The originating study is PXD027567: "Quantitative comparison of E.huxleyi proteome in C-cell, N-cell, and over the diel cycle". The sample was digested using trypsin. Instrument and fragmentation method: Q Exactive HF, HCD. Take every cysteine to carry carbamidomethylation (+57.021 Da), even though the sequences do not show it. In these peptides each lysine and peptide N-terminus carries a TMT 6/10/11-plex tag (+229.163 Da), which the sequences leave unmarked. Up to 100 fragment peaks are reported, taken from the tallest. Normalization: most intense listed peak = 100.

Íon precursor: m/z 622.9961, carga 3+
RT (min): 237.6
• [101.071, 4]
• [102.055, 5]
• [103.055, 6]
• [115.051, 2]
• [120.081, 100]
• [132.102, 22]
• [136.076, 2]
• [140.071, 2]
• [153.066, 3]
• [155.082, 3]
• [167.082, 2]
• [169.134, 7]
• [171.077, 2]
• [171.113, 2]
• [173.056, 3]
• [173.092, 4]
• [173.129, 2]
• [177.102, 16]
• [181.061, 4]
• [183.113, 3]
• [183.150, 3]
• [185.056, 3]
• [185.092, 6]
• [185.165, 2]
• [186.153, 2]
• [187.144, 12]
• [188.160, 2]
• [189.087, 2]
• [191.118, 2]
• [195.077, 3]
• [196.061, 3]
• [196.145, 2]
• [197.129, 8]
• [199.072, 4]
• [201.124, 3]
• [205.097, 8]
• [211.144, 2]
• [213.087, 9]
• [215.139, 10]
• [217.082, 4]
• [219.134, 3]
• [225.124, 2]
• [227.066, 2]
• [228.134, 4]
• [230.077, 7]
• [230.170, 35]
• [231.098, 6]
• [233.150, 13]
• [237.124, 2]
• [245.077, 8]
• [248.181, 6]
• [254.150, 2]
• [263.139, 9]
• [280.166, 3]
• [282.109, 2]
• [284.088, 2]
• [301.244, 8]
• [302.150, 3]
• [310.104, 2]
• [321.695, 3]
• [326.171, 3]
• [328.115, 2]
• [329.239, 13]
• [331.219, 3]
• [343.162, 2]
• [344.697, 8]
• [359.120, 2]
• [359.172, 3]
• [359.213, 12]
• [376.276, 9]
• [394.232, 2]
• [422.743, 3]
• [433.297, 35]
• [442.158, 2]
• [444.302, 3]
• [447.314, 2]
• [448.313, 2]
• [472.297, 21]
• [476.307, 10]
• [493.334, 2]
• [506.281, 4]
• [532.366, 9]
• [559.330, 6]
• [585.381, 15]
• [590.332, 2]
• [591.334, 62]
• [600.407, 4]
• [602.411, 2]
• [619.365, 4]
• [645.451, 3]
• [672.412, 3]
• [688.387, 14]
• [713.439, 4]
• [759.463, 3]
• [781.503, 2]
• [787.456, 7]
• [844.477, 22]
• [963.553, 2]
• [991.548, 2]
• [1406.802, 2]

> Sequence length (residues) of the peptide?
A total of 16 residues.

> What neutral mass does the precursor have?
The value is 1865.966 Da, the product of (m/z − 1.00728) and 3.

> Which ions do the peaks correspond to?
* 102.055 = imm(E)
* 120.081 = imm(F)
* 132.102 = y1
* 215.139 = y2-H2O
* 228.134 = int LGG
* 230.077 = int GGD
* 230.170 = whole tag
* 233.150 = y2
* 254.150 = int PVG
* 301.244 = a1
* 329.239 = b1
* 343.162 = int LGGD
* 359.120 = int GGDE
* 448.313 = a2
* 476.307 = b2
* 591.334 = b3
* 688.387 = b4
* 759.463 = a5
* 787.456 = b5
* 844.477 = b6
* 963.553 = a7
* 991.548 = b7

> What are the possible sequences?
VFDPVGFATLGGDETL
Estimated confidence: near certain, 99%
Alternatives: nothing close

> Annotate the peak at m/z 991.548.
For m/z 991.548, the assignment is b7: the first 7 residues (VFDPVGF), charge 1+.

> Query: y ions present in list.
y1 and y2.

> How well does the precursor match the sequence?
Referenced to the computed m/z of 622.9944, the error is +2.7 ppm.

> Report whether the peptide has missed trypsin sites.
The peptide contains none.